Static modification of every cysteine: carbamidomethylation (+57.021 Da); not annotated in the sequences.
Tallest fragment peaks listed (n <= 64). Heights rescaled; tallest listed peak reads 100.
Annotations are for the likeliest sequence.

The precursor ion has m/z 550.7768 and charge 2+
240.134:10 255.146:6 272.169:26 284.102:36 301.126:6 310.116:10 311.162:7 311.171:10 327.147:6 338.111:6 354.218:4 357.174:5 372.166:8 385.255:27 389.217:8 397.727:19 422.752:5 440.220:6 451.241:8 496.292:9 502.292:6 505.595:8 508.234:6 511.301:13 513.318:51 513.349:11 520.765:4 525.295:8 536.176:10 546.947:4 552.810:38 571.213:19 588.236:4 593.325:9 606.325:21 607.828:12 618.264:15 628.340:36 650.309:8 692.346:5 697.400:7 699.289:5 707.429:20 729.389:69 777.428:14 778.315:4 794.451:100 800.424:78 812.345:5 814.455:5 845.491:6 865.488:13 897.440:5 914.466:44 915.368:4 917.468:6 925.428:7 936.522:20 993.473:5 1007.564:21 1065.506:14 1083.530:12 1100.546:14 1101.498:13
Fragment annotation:
- y2, 272.169
- y3, 385.255
- y4, 513.318
- y5, 628.340
- y6, 729.389
- y7, 800.424
- y8, 914.466
- b2, 301.126
- b3, 372.166
- b5, 588.236
- y2-NH3, 255.146
- y4-NH3, 496.292
- y8-NH3, 897.440
- b2-NH3, 284.102
- b5-NH3, 571.213
- b7-NH3, 812.345
- p, 1100.546
- internal DQI, 357.174
Best match: WNATDQIPR (very high, 99%)
Modifications: none; Formula: C48H73N15O15; Monoisotopic mass: 1099.5411 Da; Bond coverage: 7 of 8; Source protein: TonB-dependent receptor (CCNA_01203, A0A0H3C6R8); Protein positions: 231-239; Species: Caulobacter vibrioides; Observed mass: 1099.539 Da

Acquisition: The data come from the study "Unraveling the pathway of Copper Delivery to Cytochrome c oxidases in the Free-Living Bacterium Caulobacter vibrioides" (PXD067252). Sampled organism(s): Caulobacter vibrioides NA1000. Sample conditions: strain: NA1000; material: whole cells. Proteins were subjected to digestion with trypsin. Source instrument: timsTOF Pro.